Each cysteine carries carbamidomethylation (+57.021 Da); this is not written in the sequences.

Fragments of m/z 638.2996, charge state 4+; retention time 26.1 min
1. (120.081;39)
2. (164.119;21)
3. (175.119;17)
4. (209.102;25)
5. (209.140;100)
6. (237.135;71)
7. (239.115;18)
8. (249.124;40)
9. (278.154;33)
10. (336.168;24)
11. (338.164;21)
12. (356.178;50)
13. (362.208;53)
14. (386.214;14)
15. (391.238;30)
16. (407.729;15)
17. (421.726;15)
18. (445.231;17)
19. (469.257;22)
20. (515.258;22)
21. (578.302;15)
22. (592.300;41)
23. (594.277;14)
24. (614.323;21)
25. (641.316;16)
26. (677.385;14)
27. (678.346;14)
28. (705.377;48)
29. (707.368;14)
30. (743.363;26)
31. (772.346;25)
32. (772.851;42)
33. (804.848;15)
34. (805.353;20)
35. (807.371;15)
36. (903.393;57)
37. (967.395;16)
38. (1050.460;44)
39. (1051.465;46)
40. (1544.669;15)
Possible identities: {"HVHAFIHTPTGTHFCEVEQM(ox)R": "probable, 90%"}
Mods: oxidation on M20 | Chemical formula: C111H164N34O32S2 | Precursor error: +0.0 ppm | Bonds covered: 8 of 20 | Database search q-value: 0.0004 | Protein: Uricase (Uox, P25688) | Precursor neutral mass: 2549.169 Da | Residues whose order the peaks leave open: H1-V2, H3-A4, T8-F14, E16-M20
Peak identities:
1. (120.081;39) [imm(F)]
2. (164.119;21) [?]
3. (175.119;17) [y_1]
4. (209.102;25) [?]
5. (209.140;100) [a_2]
6. (237.135;71) [b_2]
7. (239.115;18) [?]
8. (249.124;40) [?]
9. (278.154;33) [?]
10. (336.168;24) [int. HTP]
11. (338.164;21) [?]
12. (356.178;50) [?]
13. (362.208;53) [?]
14. (386.214;14) [y_3-CH4SO]
15. (391.238;30) [?]
16. (407.729;15) [?]
17. (421.726;15) [b_7++]
18. (445.231;17) [b_4]
19. (469.257;22) [int. HAFI]
20. (515.258;22) [y_4-CH4SO]
21. (578.302;15) [?]
22. (592.300;41) [b_5]
23. (594.277;14) [?]
24. (614.323;21) [y_5-CH4SO]
25. (641.316;16) [?]
26. (677.385;14) [a_6]
27. (678.346;14) [?]
28. (705.377;48) [b_6]
29. (707.368;14) [?]
30. (743.363;26) [?]
31. (772.346;25) [?]
32. (772.851;42) [?]
33. (804.848;15) [?]
34. (805.353;20) [?]
35. (807.371;15) [y_6]
36. (903.393;57) [?]
37. (967.395;16) [y_7]
38. (1050.460;44) [?]
39. (1051.465;46) [?]
40. (1544.669;15) [?]

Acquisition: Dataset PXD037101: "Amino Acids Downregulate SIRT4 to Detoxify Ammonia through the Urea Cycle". Origin (species): Mus musculus. Sample details: material: liver; extract: carbamyl-lysine peptide immunoenrichment. Digestion of the proteins employed trypsin. Spectra from Orbitrap Fusion Lumos, fragmentation method HCD.